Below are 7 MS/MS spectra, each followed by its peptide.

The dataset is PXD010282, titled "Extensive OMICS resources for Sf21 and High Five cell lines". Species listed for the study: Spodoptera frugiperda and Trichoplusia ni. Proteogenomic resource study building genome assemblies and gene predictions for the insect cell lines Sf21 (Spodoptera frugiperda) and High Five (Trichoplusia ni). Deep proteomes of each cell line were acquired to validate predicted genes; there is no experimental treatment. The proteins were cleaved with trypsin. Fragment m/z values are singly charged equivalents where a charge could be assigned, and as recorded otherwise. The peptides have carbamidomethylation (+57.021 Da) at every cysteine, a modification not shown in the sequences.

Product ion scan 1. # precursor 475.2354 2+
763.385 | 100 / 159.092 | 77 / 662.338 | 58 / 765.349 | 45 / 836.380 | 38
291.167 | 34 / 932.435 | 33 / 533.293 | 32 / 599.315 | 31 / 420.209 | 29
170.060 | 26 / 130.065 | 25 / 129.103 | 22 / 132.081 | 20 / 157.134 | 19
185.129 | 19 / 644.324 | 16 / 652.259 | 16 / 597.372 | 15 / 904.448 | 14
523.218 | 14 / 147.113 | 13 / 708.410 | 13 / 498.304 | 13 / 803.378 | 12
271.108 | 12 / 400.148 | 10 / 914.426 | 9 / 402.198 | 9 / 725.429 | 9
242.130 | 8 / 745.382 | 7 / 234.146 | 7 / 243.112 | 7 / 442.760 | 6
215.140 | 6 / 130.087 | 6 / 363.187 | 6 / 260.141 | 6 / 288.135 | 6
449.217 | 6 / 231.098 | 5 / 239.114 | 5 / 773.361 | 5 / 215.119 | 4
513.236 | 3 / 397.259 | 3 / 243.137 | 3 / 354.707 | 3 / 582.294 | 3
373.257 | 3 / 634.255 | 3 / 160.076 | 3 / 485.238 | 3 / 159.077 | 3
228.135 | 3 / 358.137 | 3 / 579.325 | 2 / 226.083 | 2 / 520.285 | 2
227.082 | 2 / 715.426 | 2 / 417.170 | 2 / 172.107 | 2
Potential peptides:
- WTEIEGSK - very strong, 99%
Modifications: none
Formula: C42H64N10O15
Precursor error: +1.0 ppm
Ions assigned:
  129.10 y1-H2O
  130.09 y1-NH3
  147.11 y1
  159.09 imm. W
  215.14 internal EI-CO
  231.10 internal TE
  234.15 y2
  243.14 internal EI
  260.14 a2
  288.14 b2
  291.17 y3
  402.20 y4-H2O
  420.21 y4
  533.29 y5
  644.32 y6-H2O
  662.34 y6
  745.38 y7-H2O
  763.39 y7

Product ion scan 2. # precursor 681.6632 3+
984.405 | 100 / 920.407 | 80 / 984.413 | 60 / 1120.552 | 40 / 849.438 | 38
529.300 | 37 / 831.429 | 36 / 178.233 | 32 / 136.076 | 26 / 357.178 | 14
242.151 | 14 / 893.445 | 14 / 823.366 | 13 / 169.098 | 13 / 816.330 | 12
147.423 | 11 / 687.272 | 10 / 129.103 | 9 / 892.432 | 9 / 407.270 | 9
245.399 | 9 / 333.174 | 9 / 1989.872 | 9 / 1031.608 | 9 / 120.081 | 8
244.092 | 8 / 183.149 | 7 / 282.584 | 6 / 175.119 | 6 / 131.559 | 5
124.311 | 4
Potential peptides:
- LPPVPEESPLPAEDSM[Oxidation]YR - strong, 90%
Modifications: oxidation on M16
Formula: C90H139N21O31S
Precursor error: +0.5 ppm
Ions assigned:
  136.08 imm. Y
  175.12 y1
  183.15 a2
  407.27 b4
  687.27 y5
  816.33 y6
  831.43 b8-H2O
  849.44 b8
  920.41 y8-CH4SO
  984.41 y8

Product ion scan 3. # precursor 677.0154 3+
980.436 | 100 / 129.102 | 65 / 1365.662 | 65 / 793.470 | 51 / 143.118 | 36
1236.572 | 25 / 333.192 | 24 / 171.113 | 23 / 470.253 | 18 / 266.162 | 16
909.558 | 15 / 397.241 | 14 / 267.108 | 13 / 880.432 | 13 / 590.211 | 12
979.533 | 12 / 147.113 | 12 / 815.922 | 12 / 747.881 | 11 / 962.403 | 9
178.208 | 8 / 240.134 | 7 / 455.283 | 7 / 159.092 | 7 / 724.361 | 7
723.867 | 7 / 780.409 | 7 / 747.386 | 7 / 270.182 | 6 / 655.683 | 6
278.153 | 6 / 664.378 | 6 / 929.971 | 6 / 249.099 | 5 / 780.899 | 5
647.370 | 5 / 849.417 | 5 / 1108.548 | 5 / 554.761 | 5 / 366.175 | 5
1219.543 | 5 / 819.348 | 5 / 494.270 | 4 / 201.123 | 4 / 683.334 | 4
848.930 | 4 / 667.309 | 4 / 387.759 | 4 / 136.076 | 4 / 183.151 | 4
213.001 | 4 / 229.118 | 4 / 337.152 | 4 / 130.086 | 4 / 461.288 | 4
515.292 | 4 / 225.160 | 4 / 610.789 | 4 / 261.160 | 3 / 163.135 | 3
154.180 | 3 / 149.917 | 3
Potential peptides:
- GLVEHKPCEGEPLLHWK - very strong, 99%
Modifications: only the fixed ones
Formula: C92H141N25O25S
Precursor error: -0.4 ppm
Ions assigned:
  129.10 y1-H2O
  130.09 y1-NH3
  143.12 a2
  147.11 y1
  159.09 imm. W
  171.11 b2
  201.12 internal VE-CO
  229.12 internal VE
  249.10 internal EH-H2O
  266.16 internal HK
  267.11 internal EH
  270.18 b3
  333.19 y2
  397.24 y6++
  461.29 internal PLLH
  470.25 y3
  494.27 internal VEHK
  647.37 internal PLLHW
  664.38 b6
  667.31 b12++
  683.33 y11++
  723.87 b13++
  747.39 y12++
  747.88 y12++ iso1
  780.41 b14++
  793.47 y6
  815.92 y13++
  848.93 b15++
  880.43 y14++
  929.97 y15++
  979.53 y8
  1219.54 b11-NH3
  1236.57 b11
  1365.66 y11

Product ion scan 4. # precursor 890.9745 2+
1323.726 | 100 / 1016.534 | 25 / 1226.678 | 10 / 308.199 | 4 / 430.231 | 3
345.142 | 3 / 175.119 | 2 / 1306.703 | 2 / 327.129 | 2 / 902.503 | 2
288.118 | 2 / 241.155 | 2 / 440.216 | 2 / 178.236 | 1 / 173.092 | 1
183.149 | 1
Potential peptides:
- TADGLPPLPMQISWVR - strong, 90%
Modifications: none
Formula: C81H129N21O22S
Precursor error: +0.2 ppm
Ions assigned:
  173.09 b2
  175.12 y1
  288.12 b3
  308.20 internal LPP
  327.13 b4-H2O
  345.14 b4
  440.22 b5-H2O
  1016.53 y8
  1226.68 y10
  1306.70 y11-NH3
  1323.73 y11

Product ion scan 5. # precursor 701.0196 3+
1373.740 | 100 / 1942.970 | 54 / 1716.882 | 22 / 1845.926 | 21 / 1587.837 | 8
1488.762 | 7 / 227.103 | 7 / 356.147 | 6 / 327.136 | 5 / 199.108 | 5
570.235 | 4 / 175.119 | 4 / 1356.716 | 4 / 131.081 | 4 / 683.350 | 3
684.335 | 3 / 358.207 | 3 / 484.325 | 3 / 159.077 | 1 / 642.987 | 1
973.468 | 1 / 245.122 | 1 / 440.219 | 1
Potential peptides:
- SAPEEVDPGREQQGHPVIR - strong, 90%
Modifications: none
Formula: C88H141N29O31
Precursor error: +1.0 ppm
Ions assigned:
  131.08 a2
  159.08 b2
  175.12 y1
  199.11 internal PE-CO
  227.10 internal PE
  356.15 internal PEE
  484.33 y4
  1356.72 y12-NH3
  1373.74 y12
  1488.76 y13
  1587.84 y14
  1716.88 y15
  1845.93 y16
  1942.97 y17

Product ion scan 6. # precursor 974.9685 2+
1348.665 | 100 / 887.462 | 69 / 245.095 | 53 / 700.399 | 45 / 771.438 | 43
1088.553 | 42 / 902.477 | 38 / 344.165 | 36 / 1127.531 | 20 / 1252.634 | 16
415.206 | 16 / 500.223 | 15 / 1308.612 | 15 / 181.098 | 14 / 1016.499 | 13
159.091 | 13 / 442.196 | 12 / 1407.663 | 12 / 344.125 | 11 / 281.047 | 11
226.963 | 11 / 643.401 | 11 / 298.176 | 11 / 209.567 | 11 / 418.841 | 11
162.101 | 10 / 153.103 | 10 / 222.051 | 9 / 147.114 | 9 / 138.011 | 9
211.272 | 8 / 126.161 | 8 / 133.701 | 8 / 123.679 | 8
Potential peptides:
- [Gln->pyro-Glu]-QTMVGTPYWMAPEVVTR - strong, 90%
Modifications: cyclisation to pyroglutamate on the N-terminus
Formula: C88H133N21O25S2
Precursor error: +0.1 ppm
Ions assigned:
  159.09 imm. W
  344.13 b3
  500.22 b5
  700.40 y6
  771.44 y7
  902.48 y8
  1088.55 y9
  1348.67 y11

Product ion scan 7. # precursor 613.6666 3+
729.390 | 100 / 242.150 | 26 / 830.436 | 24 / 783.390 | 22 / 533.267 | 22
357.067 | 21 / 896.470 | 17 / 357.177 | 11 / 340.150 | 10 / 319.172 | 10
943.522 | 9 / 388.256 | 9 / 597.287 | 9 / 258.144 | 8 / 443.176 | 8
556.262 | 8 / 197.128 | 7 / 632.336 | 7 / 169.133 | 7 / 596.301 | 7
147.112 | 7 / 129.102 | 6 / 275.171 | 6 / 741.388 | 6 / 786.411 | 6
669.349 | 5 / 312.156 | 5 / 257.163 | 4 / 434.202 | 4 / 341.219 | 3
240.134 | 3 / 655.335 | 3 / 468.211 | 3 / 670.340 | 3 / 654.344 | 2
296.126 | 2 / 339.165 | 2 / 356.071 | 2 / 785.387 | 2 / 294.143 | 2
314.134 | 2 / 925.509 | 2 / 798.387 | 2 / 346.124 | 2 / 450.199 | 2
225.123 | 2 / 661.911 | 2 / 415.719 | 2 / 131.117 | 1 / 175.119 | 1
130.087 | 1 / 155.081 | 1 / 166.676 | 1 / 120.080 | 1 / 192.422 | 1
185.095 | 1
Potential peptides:
- IQVPSEELLTPVVDSGR - very strong, 99%
Modifications: none
Formula: C80H135N21O28
Precursor error: -0.3 ppm
Ions assigned:
  169.13 internal VP-CO
  175.12 y1
  197.13 internal VP
  225.12 b2-NH3
  242.15 b2
  296.13 internal PSE-H2O
  314.13 internal PSE
  319.17 y3
  341.22 b3
  346.12 internal SEE
  415.72 y8++
  434.20 y4
  443.18 internal PSEE
  533.27 y5
  556.26 internal PSEEL
  632.34 y6
  654.34 b6
  669.35 internal PSEELL
  729.39 y7
  783.39 b7
  830.44 y8
  896.47 b8
  925.51 y9-H2O
  943.52 y9